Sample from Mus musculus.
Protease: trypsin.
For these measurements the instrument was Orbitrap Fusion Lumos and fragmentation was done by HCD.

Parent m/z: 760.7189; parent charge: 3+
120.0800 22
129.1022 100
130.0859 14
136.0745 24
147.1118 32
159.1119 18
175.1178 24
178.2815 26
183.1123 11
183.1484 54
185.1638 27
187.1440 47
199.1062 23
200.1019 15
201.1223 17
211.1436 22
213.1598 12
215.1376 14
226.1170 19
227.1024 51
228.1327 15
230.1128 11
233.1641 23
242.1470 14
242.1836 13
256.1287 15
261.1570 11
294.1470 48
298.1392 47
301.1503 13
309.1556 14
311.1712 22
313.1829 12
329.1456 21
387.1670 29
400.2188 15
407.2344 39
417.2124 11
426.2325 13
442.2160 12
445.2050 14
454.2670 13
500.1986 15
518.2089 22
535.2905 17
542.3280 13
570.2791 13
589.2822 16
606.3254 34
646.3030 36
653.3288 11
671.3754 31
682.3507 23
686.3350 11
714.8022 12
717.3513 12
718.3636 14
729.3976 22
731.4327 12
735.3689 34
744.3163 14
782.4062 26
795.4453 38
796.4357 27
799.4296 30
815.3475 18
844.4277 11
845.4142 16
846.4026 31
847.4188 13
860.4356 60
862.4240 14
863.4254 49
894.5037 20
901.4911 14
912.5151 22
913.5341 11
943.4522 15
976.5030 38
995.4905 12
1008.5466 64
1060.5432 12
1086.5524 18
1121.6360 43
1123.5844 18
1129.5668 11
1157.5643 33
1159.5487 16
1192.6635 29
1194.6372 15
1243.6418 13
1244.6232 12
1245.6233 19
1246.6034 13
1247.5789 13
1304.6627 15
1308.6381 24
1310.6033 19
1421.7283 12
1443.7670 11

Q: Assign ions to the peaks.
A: 120.0800 imm F, 129.1022 y1-H2O, 130.0859 y1-NH3, 147.1118 y1, 187.1440 a2, 215.1376 b2, 256.1287 PGT internal, 294.1470 y2, 298.1392 PEA internal, 329.1456 QEA internal, 387.1670 PGTM internal, 407.2344 y3, 445.2050 PEAF internal, 518.2089 PGTMM internal, 535.2905 y4, 542.3280 y5-CH4SO, 570.2791 b11-H2O++, 606.3254 y5, 653.3288 y11-H2O++, 671.3754 y6-CH4SO, 717.3513 y6-H2O, 729.3976 b7, 735.3689 y6, 799.4296 y7-CH4SO, 845.4142 y7-H2O, 846.4026 y7-NH3, 860.4356 b8, 863.4254 y7, 912.5151 y8-CH4SO, 976.5030 y8, 1086.5524 b10, 1123.5844 y9, 1129.5668 a11, 1157.5643 b11, 1194.6372 y10, 1304.6627 b12

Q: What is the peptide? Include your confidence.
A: {"TLKPGTMMPEAFLQEAQIM[Oxidation]K": 0.99}

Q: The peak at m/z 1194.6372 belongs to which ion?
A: The signal at m/z 1194.6372 corresponds to y10, namely the last 10 residues (AFLQEAQIMK), charge 1+.